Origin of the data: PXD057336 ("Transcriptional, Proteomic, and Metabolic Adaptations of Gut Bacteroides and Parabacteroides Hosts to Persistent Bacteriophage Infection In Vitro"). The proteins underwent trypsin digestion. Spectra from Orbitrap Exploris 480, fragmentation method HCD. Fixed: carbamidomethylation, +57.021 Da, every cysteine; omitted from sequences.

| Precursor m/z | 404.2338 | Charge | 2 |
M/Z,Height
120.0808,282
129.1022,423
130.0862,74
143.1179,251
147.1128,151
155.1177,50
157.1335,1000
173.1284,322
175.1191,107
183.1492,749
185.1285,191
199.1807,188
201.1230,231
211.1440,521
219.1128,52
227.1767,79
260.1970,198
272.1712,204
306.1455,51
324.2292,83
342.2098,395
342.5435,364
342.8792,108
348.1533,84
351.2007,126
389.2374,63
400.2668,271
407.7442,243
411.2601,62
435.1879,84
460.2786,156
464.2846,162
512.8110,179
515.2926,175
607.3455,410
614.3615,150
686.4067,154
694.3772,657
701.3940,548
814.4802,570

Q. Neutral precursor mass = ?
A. 806.453 Da, obtained as 2 × (m/z − 1.00728).

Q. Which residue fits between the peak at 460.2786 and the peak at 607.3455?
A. The difference is 147.0669, which corresponds to phenylalanine (F), residue mass 147.0684.

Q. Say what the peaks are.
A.
- 147.1128: y1 +K
- 260.1970: y2 +L
- 389.2374: y3 +E
- 460.2786: y4 +A
- 607.3455: y5 +F
- 694.3772: y6 +S
- 201.1230: b2 +LS
- 129.1022: y1-18
- 130.0862: y1-17
- 173.1284: a2
- 306.1455: int(SFA)
- 348.1533: int(FAE)
- 435.1879: int(SFAE)
- 120.0808: imm F

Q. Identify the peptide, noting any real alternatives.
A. LSFAELK
P(correct): 95%
Alternative assignments: none
Probably mixed in: ALPLLSVDKPR [z=3] - y1 175.1191, b2 185.1285, y2 272.1712, y3 400.2668, y4 515.2926, y5 614.3615, y6 701.3940, y7 814.4802